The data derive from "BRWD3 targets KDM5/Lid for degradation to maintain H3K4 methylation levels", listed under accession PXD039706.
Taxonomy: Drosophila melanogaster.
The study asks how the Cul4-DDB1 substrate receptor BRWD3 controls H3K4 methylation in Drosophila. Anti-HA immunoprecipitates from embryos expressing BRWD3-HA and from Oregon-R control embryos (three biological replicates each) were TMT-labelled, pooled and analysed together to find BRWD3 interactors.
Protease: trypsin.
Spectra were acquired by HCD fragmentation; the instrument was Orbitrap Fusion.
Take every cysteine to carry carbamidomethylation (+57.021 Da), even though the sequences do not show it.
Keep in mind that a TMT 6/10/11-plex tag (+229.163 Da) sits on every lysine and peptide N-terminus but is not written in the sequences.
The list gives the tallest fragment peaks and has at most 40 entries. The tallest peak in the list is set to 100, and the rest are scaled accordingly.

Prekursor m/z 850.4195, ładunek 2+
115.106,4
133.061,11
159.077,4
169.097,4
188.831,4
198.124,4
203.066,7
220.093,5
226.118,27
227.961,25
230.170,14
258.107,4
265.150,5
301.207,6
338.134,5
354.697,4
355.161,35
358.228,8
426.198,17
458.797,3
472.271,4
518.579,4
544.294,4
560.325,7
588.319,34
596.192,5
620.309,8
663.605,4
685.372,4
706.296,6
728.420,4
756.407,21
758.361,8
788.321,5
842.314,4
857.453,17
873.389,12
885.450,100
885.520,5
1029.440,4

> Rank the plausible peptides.
1. QTEPAEPQEAVASN (prob. 0.99)

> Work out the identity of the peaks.
y1 at 133.061, int(AS) at 159.077, int(PA) at 169.097, int(PQ-28) at 198.124, y2-17 at 203.066, y2 at 220.093, int(PQ) at 226.118, cleaved tag at 230.170, int(QE) at 258.107, int(EPQ) at 355.161, b1 at 358.228, int(AEPQ) at 426.198, a3 at 560.325, b3 at 588.319, b4 at 685.372, b5 at 756.407, a6 at 857.453, b6 at 885.450

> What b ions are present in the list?
b1, b3, b4, b5 and b6.

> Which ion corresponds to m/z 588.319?
The annotation at m/z 588.319 is b3, which stands for the first 3 residues (QTE), charge 1+.

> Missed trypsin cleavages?
Zero.

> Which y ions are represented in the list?
y1 and y2.